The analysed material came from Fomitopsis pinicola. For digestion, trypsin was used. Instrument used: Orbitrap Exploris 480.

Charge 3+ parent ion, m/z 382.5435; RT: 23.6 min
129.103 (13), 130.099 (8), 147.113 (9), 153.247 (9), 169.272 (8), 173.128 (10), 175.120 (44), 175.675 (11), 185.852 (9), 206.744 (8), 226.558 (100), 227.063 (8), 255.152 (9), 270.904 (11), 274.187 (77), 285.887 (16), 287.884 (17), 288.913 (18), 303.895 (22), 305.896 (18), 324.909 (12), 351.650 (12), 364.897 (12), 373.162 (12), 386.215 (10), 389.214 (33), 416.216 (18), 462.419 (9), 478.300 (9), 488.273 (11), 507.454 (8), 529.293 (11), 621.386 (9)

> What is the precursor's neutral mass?
Using (m/z − 1.00728) × 3, the mass is 1144.609 Da.

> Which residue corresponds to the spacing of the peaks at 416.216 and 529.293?
The gap amounts to 113.077; the matching residue is leucine or isoleucine (L/I) at residue mass 113.084.

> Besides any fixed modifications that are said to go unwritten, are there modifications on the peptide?
No reportable modification.

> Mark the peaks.
- 175.12: y1 +R
- 274.19: y2 +V
- 389.21: y3 +D
- 488.27: y4 +V
- 416.22: b4
- 529.29: b5 +L

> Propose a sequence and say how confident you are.
KGTELEVDVR (prob. 99%)

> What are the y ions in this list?
y1, y2, y3 and y4.